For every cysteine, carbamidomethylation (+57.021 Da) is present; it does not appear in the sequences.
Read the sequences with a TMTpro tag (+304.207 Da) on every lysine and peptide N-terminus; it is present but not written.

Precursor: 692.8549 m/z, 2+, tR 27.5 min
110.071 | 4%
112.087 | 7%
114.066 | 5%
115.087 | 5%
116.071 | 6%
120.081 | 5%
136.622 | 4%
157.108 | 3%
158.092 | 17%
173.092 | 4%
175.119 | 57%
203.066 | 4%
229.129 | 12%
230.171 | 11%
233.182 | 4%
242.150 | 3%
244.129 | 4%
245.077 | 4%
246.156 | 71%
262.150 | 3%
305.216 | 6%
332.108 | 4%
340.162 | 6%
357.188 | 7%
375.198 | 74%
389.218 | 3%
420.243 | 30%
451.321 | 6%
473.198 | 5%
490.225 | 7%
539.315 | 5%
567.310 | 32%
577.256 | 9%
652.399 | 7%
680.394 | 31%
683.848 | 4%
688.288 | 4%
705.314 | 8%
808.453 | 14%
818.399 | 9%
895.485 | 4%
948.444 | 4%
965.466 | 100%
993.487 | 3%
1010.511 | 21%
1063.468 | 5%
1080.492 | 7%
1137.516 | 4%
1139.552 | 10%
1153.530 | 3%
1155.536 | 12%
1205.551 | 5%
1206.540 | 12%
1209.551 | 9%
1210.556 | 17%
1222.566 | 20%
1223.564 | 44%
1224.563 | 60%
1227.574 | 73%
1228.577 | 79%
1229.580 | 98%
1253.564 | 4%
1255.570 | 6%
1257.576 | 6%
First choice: DFLQSDEAR (confidence 99%)
Modified residues: only the fixed ones | Precursor mass error: -0.2 ppm | Cleavages seen: 8 of 8 | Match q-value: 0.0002 | Protein: E3 ubiquitin-protein ligase ZNF598 (ZNF598, Q86UK7) | Observed mass: 1383.695 Da
Matched peaks: 112.087 imm. R-17, 120.081 imm. F, 157.108 y1-18, 158.092 y1-17, 175.119 y1, 203.066 internal SD, 229.129 y2-17, 242.150 internal LQ, 245.077 internal DE, 246.156 y2, 305.216 cleaved tag, 332.108 internal SDE, 357.188 y3-18, 375.198 y3, 389.218 internal FLQ, 420.243 b1, 473.198 y4-17, 490.225 y4, 539.315 a2, 567.310 b2, 577.256 y5, 652.399 a3, 680.394 b3, 683.848 prec-18(2+), 688.288 y6-17, 705.314 y6, 808.453 b4, 818.399 y7, 895.485 b5, 948.444 y8-17, 965.466 y8, 993.487 b6-17, 1010.511 b6, 1139.552 b7

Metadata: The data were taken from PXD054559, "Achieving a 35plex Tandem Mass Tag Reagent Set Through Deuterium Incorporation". The sample is from Homo sapiens. Recorded for this sample: material: cells. The protein sample was treated with trypsin for digestion. Fragmentation by HCD.